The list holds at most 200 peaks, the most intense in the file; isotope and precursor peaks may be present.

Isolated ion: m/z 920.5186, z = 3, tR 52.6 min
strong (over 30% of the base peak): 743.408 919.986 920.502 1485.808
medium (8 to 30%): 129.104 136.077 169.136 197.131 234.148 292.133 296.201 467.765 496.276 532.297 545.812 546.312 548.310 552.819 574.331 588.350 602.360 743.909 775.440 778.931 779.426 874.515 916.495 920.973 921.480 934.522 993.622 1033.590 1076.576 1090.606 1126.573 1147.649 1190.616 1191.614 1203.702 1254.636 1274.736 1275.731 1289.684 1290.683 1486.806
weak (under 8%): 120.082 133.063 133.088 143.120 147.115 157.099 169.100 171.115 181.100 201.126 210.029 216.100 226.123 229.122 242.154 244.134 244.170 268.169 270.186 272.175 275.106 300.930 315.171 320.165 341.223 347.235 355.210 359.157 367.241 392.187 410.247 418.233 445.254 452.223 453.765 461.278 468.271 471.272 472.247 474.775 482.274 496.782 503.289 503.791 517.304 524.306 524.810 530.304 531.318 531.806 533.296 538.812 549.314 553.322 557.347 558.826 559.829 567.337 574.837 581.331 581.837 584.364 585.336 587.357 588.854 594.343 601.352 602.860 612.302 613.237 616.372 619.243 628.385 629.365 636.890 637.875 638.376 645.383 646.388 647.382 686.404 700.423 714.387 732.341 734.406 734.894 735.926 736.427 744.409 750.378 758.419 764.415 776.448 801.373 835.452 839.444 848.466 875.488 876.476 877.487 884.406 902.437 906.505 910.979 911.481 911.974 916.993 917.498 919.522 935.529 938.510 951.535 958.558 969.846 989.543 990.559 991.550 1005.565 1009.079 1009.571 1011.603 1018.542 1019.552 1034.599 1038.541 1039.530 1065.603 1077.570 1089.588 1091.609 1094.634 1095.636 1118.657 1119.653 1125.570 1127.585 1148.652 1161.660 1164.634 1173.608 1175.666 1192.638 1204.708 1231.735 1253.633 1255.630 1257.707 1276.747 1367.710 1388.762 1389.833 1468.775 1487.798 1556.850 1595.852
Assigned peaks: a1 = 129.10, internal VA-CO = 143.12, y1 = 147.12, b1 = 157.10, internal AP = 169.10, internal PV-CO = 169.14, internal VA = 171.12, internal PV = 197.13, internal IS = 201.13, y2 = 234.15, internal GIA = 242.15, internal KD = 244.13, b2-NH3 = 268.17, internal VAV = 270.19, internal PVV = 296.20, internal QVS = 315.17, internal VGIA = 341.22, y3 = 347.24, internal APVV = 367.24, internal PVVN = 410.25, b7^2+ = 418.23, y4 = 461.28, b8^2+ = 467.77, b8^2+ isotope = 468.27, b9^2+ = 517.30, y5-H2O = 530.30, b10^2+ = 545.81, b10^2+ isotope = 546.31, y5 = 548.31, y5 isotope = 549.31, y6-H2O = 629.37, b12^2+ = 637.88, b12^2+ isotope = 638.38, y6 = 647.38, b13^2+ = 686.40, y14-H2O^2+ = 734.41, y14-NH3^2+ = 734.89, y14^2+ = 743.41, y14^2+ isotope = 743.91, y14^2+ 2nd isotope = 744.41, y7-NH3 = 758.42, b6 = 764.42, y7 = 775.44, y7 isotope = 776.45, y15^2+ = 778.93, y15^2+ isotope = 779.43, b7 = 835.45, y8 = 874.52, b8 = 934.52, b8 isotope = 935.53, y9 = 989.54, b9 = 1033.59, b9 isotope = 1034.60, y10 = 1076.58, y10 isotope = 1077.57, b10 = 1090.61, b10 isotope = 1091.61, y11 = 1190.62, y11 isotope = 1191.61, b11 = 1203.70, b11 isotope = 1204.71, b12-NH3 = 1257.71, b12 = 1274.74, b12 isotope = 1275.73, y12 = 1289.68, y12 isotope = 1290.68, y13 = 1388.76, y14-NH3 = 1468.78, y14 = 1485.81, y14 isotope = 1486.81, y14 2nd isotope = 1487.80, y15 = 1556.85
Call: (+43.01)-LKDHQVAVVGIAPVVNSDVQVSNISK (probable)
Mods: carbamylation on the N-terminus
Molecular formula: C120H203N35O39
Calculated mass: 2758.4977 Da
Precursor error: +13.1 ppm
Matched intensity: 46%
Cleavages seen: 21 of 25
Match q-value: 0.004
Precursor neutral mass: 2758.534 Da
Order taken from the database: K2-V6

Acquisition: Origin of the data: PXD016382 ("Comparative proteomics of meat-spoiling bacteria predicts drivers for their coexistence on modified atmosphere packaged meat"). The sample: material: bacterial cells; medium: meat simulation medium; time: exponential growth phase. Digestion enzyme: trypsin. The instrument in this experiment was Q Exactive HF-X; ions were fragmented by HCD.